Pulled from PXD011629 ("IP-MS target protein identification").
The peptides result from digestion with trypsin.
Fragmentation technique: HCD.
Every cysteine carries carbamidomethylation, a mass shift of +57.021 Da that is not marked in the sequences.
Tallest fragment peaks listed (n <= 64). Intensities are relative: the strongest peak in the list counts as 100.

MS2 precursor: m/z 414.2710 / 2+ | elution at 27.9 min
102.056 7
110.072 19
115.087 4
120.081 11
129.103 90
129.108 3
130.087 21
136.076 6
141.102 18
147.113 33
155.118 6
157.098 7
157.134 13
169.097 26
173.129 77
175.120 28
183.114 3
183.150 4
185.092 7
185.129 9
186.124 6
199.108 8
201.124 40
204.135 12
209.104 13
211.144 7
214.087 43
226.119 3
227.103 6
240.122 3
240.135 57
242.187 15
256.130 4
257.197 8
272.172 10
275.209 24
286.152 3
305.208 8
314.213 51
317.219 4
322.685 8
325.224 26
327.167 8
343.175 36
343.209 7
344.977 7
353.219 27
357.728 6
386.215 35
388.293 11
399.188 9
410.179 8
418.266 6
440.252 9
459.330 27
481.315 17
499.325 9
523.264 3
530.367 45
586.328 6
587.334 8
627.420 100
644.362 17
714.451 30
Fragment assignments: 147.113 y1 +K, 275.209 y2 +K, 388.293 y3 +L, 459.330 y4 +A, 530.367 y5 +A, 627.420 y6 +P, 314.213 y6(2+), 714.451 y7 +S, 357.728 y7(2+), 201.124 b2 +IS, 440.252 b5 +PAA, 129.103 y1-H2O, 130.087 y1-NH3, 257.197 y2-H2O, 183.114 b2-H2O, 173.129 a2, 141.102 internal-PA-CO, 157.098 internal-SP-CO, 157.134 internal-AL-CO, 169.097 internal-PA, 185.092 internal-SP, 185.129 internal-AL, 240.135 internal-PAA, 242.187 internal-LK, 256.130 internal-SPA, 327.167 internal-SPAA, 353.219 internal-PAAL, 481.315 internal-PAALK
Putative peptide: ISPAALKK [0.80]; or ISPAAIKK [0.20]
Precursor neutral mass: 826.527 Da